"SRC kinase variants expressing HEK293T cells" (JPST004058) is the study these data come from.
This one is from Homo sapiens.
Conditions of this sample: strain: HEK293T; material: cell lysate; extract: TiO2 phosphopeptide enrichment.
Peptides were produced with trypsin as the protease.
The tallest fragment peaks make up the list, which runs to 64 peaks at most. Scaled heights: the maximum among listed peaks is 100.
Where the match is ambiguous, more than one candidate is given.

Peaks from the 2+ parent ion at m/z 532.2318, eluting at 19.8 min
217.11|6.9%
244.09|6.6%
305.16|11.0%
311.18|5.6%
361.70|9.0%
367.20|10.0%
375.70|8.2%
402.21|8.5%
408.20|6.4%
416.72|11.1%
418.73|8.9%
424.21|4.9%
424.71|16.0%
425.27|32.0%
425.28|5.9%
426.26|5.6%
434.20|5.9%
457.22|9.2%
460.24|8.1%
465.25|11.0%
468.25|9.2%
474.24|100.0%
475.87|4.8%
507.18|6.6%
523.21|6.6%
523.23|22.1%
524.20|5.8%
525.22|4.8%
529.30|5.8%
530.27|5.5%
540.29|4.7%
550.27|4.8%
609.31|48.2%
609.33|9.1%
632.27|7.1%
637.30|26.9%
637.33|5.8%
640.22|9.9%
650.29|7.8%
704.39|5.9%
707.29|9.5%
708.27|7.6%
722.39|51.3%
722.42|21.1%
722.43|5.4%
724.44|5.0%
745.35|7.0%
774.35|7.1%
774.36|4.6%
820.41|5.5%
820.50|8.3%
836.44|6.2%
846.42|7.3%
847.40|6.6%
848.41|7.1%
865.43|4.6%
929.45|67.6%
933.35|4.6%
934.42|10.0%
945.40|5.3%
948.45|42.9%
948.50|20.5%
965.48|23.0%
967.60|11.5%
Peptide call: ENLS(ph)DHLR, near certain, 99%
Formula: C40H67N14O18P
Backbone bonds with an ion: 5 of 7
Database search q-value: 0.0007
From protein: NK-tumor recognition protein (NKTR, P30414)
Species: Homo sapiens
Observed mass: 1062.449 Da
Peak labels:
* 425.27 = y3 +HLR
* 540.29 = y4 +D
* 707.29 = y5 +S(ph)
* 934.42 = y7 +NL
* 244.09 = b2 +EN
* 609.31 = y5-H3PO4
* 305.16 = y5-H3PO4++
* 722.39 = y6-H3PO4
* 836.44 = y7-H3PO4
* 418.73 = y7-H3PO4++
* 523.23 = precursor-H2O++